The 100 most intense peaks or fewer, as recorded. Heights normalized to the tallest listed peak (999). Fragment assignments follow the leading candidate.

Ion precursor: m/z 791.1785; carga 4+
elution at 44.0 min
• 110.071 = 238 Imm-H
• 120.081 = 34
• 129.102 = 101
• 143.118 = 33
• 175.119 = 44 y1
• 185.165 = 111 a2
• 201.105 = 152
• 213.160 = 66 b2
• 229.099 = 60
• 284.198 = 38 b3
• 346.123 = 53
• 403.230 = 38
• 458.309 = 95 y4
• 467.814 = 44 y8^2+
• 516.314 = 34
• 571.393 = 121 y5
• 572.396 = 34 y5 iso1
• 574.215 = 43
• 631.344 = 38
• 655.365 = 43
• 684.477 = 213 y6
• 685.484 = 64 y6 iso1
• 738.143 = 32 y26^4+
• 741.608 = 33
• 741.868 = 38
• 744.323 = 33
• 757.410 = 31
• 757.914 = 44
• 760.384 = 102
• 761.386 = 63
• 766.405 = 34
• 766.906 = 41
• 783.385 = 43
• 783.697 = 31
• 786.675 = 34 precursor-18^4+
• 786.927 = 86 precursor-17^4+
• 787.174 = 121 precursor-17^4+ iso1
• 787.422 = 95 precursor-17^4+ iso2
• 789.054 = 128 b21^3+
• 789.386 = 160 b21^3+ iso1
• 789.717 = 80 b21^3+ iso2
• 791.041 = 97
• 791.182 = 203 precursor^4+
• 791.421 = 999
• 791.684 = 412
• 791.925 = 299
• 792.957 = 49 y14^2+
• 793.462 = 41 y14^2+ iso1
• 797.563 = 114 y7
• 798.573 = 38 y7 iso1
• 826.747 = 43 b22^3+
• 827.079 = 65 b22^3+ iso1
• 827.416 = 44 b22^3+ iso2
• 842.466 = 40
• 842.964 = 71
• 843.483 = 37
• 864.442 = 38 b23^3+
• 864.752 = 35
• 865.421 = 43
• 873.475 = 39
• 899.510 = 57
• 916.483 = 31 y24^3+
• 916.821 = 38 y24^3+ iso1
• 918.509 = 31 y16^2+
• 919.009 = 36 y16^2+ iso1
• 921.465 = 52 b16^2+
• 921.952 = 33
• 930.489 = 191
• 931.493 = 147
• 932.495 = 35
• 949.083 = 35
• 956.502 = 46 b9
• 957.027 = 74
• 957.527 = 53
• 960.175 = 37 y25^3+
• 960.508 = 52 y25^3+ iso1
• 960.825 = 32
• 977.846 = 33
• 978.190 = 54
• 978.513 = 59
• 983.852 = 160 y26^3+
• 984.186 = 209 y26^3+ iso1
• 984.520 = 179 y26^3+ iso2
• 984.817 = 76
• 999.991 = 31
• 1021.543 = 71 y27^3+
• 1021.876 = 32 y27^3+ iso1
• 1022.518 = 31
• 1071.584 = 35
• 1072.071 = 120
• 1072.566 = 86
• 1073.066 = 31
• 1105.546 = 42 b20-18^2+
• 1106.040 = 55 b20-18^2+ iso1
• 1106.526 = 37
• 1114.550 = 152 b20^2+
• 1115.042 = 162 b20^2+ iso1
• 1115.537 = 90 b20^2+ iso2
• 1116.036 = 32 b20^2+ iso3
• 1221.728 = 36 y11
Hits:
1) VLAMANREAQELNHTYVGTEHLLLGLIR, 99%
Mods: none; Calculated monoisotopic mass: 3160.6815 Da; Explained intensity: 47%; Bonds covered: 15 of 27; Protein: ATPase AAA-2 domain protein (Amuc_0059, B2ULB6); Protein positions: 87-114; Neutral mass: 3160.685 Da; Residues the ladder does not order: A5-A9, Q10-L12, N13-H14, T15-Y16, G18-E20, G25-I27

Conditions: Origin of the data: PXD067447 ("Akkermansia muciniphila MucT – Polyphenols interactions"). The specimen is from Akkermansia muciniphila ATCC BAA-835. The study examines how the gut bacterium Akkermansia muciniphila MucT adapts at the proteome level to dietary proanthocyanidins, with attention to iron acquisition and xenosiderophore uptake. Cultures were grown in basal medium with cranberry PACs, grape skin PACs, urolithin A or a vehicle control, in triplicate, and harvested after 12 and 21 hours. The sample: strain: MucT (ATCC BAA-835); material: cells; medium: basal medium; treatment: vehicle control; time: 21 h. enzyme=trypsin. Spectra were recorded on Orbitrap Exploris 480 using HCD fragmentation.